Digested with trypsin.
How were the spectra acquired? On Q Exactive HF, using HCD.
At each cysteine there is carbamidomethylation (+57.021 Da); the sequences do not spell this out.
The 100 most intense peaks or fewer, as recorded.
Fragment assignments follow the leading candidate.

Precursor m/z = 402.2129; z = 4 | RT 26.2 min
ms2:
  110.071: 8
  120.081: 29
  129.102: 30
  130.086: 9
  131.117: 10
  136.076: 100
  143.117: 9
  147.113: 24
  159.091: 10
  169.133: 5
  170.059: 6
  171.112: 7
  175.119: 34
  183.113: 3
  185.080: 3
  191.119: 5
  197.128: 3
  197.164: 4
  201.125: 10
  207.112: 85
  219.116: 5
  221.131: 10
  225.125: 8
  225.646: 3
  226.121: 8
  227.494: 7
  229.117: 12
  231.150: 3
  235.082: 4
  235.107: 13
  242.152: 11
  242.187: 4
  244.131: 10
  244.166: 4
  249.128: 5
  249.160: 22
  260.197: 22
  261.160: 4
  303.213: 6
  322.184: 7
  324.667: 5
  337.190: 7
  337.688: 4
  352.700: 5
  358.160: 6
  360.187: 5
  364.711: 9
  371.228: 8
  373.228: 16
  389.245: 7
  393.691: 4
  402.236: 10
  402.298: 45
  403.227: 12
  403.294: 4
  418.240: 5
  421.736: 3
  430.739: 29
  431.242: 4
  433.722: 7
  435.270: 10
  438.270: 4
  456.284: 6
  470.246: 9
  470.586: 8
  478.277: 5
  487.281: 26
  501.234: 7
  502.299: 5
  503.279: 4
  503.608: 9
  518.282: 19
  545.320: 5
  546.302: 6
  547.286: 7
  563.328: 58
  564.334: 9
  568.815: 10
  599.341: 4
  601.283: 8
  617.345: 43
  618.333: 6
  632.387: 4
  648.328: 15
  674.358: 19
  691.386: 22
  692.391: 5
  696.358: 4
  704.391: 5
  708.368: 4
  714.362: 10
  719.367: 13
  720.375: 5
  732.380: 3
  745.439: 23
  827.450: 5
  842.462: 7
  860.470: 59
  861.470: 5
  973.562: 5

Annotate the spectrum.
m/z 120.081: F immonium
m/z 129.102: y1-H2O
m/z 130.086: y1-NH3
m/z 136.076: Y immonium
m/z 147.113: y1
m/z 242.187: b2
m/z 303.213: y2
m/z 324.667: y5 2+
m/z 360.187: y6 2+
m/z 418.240: y3
m/z 433.722: y7 2+
m/z 547.286: y4
m/z 648.328: y5
m/z 719.367: y6
m/z 720.375: y6 13C

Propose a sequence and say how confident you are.
  KLFYSTFATEDRK: 0.99